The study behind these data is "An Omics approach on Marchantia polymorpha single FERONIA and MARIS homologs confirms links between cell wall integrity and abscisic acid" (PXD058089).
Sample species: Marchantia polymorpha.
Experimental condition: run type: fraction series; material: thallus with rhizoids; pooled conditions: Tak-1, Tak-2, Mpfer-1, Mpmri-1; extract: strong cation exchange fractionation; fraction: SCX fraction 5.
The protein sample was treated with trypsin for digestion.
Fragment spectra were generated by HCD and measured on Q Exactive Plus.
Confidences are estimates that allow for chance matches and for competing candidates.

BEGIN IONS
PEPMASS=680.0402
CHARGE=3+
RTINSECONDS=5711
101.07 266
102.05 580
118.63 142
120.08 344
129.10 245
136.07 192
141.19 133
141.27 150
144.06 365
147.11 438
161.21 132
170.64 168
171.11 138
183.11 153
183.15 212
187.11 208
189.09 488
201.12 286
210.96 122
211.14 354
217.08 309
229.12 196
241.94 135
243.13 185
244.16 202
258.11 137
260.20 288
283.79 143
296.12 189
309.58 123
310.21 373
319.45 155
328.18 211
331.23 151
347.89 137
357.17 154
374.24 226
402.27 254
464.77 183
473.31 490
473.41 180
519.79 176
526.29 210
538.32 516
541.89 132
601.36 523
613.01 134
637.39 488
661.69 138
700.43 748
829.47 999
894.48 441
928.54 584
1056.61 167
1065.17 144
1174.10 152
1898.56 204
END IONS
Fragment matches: 147.11 is y(1)+ | 260.20 is y(2)+ | 331.23 is y(3)+ | 402.27 is y(4)+ | 473.31 is y(5)+ | 601.36 is y(6)+ | 700.43 is y(7)+ | 829.47 is y(8)+ | 928.54 is y(9)+ | 464.77 is y(9)++ | 1056.61 is y(10)+ | 217.08 is b(2)+ | 526.29 is b(5)+ | 129.10 is y(1)-H2O+ | 519.79 is y(10)-H2O++ | 296.12 is b(3)-H2O+ | 189.09 is a(2)+ | 183.15 is internal PI-CO | 201.12 is internal LD-CO | 211.14 is internal PI | 229.12 is internal LD | 258.11 is internal EQ | 310.21 is internal PIV | 328.18 is internal VLD | 357.17 is internal VEQ | 538.32 is internal PIVLD | 637.39 is internal PIVLDV | 101.07 is imm(Q) | 102.05 is imm(E)
Top hit: DTPIVLDVEQVEVQAAALK
Assignment confidence: 99%
Runners-up: none close
Molecular formula: C90H152N22O31
Calculated mass: 2037.0994 Da
Matched intensity: 67%
Cleavages seen: 12 of 18
Observed mass: 2037.099 Da
Stretches of unproven order: D1-T2, P3-V5, L6-E9